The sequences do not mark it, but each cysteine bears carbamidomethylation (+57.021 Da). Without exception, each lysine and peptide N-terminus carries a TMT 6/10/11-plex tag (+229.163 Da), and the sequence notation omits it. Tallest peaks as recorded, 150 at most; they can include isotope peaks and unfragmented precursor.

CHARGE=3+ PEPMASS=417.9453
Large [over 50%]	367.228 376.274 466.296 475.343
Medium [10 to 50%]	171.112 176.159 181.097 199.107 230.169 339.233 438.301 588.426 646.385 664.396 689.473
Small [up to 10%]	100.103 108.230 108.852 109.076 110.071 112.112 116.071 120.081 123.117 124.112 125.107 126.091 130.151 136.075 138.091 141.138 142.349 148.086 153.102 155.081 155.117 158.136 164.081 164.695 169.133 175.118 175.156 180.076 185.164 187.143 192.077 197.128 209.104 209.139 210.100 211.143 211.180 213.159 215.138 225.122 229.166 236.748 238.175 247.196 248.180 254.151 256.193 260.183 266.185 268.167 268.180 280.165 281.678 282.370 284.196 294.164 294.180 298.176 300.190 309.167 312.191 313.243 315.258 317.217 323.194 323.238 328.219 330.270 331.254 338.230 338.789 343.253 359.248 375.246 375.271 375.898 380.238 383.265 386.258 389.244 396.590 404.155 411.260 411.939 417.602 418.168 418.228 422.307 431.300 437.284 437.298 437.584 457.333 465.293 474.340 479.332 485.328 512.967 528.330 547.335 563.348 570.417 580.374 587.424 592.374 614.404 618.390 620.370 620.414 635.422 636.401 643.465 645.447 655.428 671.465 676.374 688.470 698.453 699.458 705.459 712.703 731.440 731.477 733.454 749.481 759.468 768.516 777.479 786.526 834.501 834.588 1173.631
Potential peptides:
1. HVPTLVK - high
Modifications: only the fixed ones | Monoisotopic mass: 1250.8116 Da | Backbone bonds with an ion: 6 of 6 | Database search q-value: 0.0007 | Precursor neutral mass: 1250.814 Da | Residues the ladder does not order: none
Labelled peaks: y1+ = 376.27, y2+ = 475.34, y2++ = 238.18, y3+ = 588.43, y4+ = 689.47, y5+ = 786.53, b1+ = 367.23, b2+ = 466.30, b3+ = 563.35, b4+ = 664.40, b5+ = 777.48, b5++ = 389.24, y1-NH3+ = 359.25, y2-H2O+ = 457.33, y3-H2O+ = 570.42, y4-H2O+ = 671.47, y5-H2O+ = 768.52, b4-H2O+ = 646.39, b5-H2O+ = 759.47, b5-H2O++ = 380.24, a1+ = 339.23, a2+ = 438.30, a4+ = 636.40, a5+ = 749.48, prec-H2O+++ = 411.94, VP-CO internal = 169.13, PT-CO internal = 171.11, PT-H2O internal = 181.10, LV-CO internal = 185.16, TL-CO internal = 187.14, VP internal = 197.13, PT internal = 199.11, LV internal = 213.16, TL internal = 215.14, VPT-H2O internal = 280.17, PTL-H2O internal = 294.18, VPT internal = 298.18, PTL internal = 312.19, VPTL internal = 411.26, imm H = 110.07, intact tag = 230.17

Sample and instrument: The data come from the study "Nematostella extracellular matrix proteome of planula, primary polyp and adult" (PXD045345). Sampled organism(s): Nematostella vectensis. Conditions of this sample: material: decellularized mesoglea (extracellular matrix). Digestion was done with trypsin. The data come from Q Exactive.